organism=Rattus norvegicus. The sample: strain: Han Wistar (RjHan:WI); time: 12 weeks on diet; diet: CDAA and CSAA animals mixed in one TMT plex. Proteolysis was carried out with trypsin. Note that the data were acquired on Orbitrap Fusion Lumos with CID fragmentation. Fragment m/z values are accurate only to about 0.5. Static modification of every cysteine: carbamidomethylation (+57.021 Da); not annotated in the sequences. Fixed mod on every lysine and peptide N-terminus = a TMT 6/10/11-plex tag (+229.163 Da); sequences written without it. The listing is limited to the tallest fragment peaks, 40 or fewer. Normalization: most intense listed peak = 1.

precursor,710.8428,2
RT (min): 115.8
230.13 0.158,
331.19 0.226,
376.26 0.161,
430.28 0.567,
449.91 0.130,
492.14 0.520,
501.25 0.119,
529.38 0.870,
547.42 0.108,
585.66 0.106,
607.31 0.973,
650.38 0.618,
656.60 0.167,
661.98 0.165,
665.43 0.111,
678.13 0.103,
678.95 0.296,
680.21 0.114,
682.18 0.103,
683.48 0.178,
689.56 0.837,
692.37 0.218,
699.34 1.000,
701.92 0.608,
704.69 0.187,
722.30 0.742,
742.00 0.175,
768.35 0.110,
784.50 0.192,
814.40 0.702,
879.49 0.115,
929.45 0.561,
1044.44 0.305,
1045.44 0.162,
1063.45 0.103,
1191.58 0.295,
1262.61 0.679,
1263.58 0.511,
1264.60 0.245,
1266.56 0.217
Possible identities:
1. FDDDCYK, probability 99%
Calculated monoisotopic mass: 1419.6746 Da
Precursor error: -2.5 ppm
Explained intensity: 42%
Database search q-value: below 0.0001
Protein: Cytochrome P450 3A18 (Cyp3a18, Q64581)
Protein positions: 60-66
Neutral mass: 1419.671 Da
Peak labels: 376.26 y1, 492.14 b2, 607.31 b3, 699.34 y3, 701.92 parent-18^2, 722.30 b4, 814.40 y4, 929.45 y5, 1044.44 y6, 1045.44 b6